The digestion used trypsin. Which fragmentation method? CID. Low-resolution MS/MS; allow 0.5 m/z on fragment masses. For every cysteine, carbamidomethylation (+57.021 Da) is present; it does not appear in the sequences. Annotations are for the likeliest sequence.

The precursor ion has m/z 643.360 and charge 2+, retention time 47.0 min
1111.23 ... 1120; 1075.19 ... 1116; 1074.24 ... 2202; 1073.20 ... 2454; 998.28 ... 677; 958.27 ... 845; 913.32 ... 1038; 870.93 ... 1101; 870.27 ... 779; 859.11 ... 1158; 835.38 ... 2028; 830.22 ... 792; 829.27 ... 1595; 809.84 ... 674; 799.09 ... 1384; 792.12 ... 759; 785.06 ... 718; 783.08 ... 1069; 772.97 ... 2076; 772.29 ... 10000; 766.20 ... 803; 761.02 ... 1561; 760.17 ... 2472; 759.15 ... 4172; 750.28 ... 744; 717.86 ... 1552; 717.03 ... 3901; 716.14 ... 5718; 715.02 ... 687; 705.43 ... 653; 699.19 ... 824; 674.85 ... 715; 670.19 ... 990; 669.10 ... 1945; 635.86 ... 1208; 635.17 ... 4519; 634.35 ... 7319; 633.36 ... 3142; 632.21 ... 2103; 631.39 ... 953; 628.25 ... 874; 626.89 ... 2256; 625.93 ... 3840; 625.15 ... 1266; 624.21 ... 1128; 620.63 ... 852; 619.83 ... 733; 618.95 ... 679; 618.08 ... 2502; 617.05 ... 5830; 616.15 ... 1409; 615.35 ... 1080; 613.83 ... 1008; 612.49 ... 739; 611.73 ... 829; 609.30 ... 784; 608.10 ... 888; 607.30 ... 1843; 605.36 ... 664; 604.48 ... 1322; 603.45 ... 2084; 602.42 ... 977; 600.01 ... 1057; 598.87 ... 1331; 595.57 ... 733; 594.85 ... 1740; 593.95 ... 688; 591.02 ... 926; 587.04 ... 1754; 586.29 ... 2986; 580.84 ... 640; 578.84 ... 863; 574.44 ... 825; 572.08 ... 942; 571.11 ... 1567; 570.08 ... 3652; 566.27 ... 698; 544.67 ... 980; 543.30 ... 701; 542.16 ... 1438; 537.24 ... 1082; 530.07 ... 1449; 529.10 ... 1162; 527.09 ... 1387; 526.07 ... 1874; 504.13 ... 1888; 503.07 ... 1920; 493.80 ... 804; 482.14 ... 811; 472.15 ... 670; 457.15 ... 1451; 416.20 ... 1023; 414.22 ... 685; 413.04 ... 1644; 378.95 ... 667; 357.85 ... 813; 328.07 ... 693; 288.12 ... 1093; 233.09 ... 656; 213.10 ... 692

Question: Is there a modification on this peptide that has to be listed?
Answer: No modifications to list.

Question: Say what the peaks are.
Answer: 503.07: y4, 617.05: y5 +N, 716.14: y6 +V, 829.27: y7 +I, 958.27: y8 +E, 1073.20: y9 +D, 537.24: y9^2, 328.07: b3 +LVD, 570.08: b5 +EI, 669.10: b6 +V, 870.27: b8 +NS, 998.28: b9 +Q, 766.20: b7-NH3, 634.35: p-H2O^2, 571.11: b5+i, 618.08: y5+i, 670.19: b6+i, 830.22: y7+i

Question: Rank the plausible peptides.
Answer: LVDEIVNSQLR
Certainty: 99%

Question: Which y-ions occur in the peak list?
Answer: y4, y5, y6, y7, y8 and y9.

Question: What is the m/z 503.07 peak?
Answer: m/z 503.07 is identified as y4, representing the last 4 residues (SQLR), charge 1+.